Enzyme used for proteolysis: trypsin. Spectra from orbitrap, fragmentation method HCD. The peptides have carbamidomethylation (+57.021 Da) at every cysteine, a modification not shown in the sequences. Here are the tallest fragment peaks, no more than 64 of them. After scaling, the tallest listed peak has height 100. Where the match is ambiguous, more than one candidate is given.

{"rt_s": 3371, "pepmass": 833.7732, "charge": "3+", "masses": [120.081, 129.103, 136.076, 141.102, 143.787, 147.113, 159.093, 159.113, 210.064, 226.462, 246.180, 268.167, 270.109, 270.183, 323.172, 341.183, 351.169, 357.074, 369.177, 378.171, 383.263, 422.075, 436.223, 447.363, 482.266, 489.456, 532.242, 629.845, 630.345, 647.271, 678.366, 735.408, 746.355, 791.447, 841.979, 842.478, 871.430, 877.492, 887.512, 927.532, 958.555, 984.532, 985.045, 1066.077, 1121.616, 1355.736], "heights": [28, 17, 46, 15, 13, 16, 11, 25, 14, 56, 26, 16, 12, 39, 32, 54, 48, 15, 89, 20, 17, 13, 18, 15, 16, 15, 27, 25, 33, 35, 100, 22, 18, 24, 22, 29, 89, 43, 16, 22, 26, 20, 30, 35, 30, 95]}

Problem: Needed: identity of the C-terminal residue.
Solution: K (lysine).

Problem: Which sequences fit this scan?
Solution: (-17.03)-QASVYDVATLLPHYAGTLVAAEVK, 99%

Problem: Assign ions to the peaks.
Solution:
| m/z | ion |
|---|---|
| 129.103 | y1-H2O |
| 136.076 | Imm-Y |
| 147.113 | y1 |
| 246.180 | y2 |
| 270.109 | b3 |
| 341.183 | a4 |
| 351.169 | b4-H2O |
| 369.177 | b4 |
| 532.242 | b5 |
| 629.845 | y12++ |
| 630.345 | y12++ 13C |
| 647.271 | b6 |
| 678.366 | y13++ |
| 791.447 | y15++ |
| 841.979 | y16++ |
| 842.478 | y16++ 13C |
| 877.492 | y17++ |
| 887.512 | y9 |
| 958.555 | y10 |
| 984.532 | y19++ |
| 1066.077 | y20++ |
| 1121.616 | y11 |
| 1355.736 | y13 |

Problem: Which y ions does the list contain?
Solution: y1, y2, y9, y10, y11, y12, y13, y15, y16, y17, y19 and y20.

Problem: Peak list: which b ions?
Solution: b3, b4, b5 and b6.

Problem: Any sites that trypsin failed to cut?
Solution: No, none.